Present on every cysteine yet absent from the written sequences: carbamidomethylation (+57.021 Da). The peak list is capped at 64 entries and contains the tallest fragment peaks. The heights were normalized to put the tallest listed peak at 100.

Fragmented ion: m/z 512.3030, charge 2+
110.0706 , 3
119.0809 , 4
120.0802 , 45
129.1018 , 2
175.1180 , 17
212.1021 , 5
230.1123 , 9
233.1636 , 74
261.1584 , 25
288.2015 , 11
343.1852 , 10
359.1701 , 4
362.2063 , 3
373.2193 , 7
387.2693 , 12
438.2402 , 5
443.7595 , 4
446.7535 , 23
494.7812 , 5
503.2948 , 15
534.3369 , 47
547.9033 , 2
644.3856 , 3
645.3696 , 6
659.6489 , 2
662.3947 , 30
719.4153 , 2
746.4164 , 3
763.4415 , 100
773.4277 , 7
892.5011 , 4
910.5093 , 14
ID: LFTQFVIR (confidence 99%)
Mods: none | Chemical formula: C50H78N12O11 | Precursor mass error: +0.1 ppm | From protein: ESX-1 secretion system protein EccE1 (eccE1, A0QNL0) | Protein positions: 374-381 | Protein's organism: Mycolicibacterium smegmatis | Observed mass: 1022.591 Da
Assignments:
immonium F: 120.0802
y1: 175.1180
int TQ-18: 212.1021
int TQ: 230.1123
a2: 233.1636
b2: 261.1584
y2: 288.2015
b3: 362.2063
y6-18(2+): 373.2193
y3: 387.2693
y7-18(2+): 446.7535
precursor-18(2+): 503.2948
y4: 534.3369
y5-17: 645.3696
y5: 662.3947
y6-17: 746.4164
y6: 763.4415
y7-18: 892.5011
y7: 910.5093

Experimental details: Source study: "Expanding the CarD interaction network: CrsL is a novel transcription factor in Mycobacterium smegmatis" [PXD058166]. The sample was prepared from Mycolicibacterium smegmatis. Experimental condition: material: cells; genotype: ApeB-FLAG; treatment: anhydrotetracycline induction; dose: 10 ng/mL anhydrotetracycline; time: stationary phase (24 h); medium: Middlebrook 7H9 with 0.2% glycerol and 0.05% Tween 80; extract: anti-FLAG immunoprecipitation eluate. Digestion: trypsin. Instrument: Orbitrap Fusion Lumos (fragmentation by HCD).